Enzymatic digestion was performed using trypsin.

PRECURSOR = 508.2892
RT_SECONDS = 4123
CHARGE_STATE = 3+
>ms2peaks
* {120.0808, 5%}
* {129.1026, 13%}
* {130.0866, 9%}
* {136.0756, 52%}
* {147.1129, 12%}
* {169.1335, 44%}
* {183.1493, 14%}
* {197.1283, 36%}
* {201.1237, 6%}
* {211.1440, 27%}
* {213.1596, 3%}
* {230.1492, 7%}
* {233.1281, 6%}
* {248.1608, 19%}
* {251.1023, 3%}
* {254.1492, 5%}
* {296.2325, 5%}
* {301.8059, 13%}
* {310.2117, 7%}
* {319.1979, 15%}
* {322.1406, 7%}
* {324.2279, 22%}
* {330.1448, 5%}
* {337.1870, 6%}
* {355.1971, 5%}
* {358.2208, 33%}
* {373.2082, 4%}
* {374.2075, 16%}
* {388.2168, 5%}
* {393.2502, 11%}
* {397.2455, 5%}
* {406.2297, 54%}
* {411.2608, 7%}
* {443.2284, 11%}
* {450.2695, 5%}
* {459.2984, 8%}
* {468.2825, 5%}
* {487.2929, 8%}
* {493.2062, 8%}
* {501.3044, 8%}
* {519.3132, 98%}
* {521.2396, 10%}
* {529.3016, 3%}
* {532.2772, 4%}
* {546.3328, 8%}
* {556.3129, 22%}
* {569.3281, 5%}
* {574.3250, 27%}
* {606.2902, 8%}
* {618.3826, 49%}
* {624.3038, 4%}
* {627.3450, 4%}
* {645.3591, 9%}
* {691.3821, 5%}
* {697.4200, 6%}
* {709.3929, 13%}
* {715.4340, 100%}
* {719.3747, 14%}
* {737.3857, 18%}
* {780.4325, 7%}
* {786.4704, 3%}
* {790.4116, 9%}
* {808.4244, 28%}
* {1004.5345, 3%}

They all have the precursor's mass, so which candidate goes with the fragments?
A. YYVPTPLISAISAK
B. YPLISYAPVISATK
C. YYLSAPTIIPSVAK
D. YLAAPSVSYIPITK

Choice B (YPLISYAPVISATK). Matched fragment ions of the b and y series: 2 for A, 14 for B, 2 for C and 2 for D.

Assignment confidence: 98%
Identified fragments:
147.1129  y1 +K
248.1608  y2 +T
319.1979  y3 +A
406.2297  y4 +S
519.3132  y5 +I
618.3826  y6 +V
715.4340  y7 +P
358.2208  y7++
786.4704  y8 +A
374.2075  b3 +YPL
487.2929  b4 +I
574.3250  b5 +S
737.3857  b6 +Y
808.4244  b7 +A
129.1026  y1-H2O
130.0866  y1-NH3
230.1492  y2-H2O
388.2168  y4-H2O
501.3044  y5-H2O
697.4200  y7-H2O
556.3129  b5-H2O
719.3747  b6-H2O
790.4116  b7-H2O
233.1281  a2
459.2984  a4
546.3328  a5
709.3929  a6
780.4325  a7
169.1335  internal PV-CO
183.1493  internal PL-CO
197.1283  internal PV
201.1237  internal IS
211.1440  internal PL
213.1596  internal VI
251.1023  internal SY
310.2117  internal PVI
322.1406  internal SYA
324.2279  internal PLI
373.2082  internal ISAT
397.2455  internal PVIS
411.2608  internal PLIS
468.2825  internal PVISA
569.3281  internal PVISAT
645.3591  internal PLISYA
136.0756  imm. Y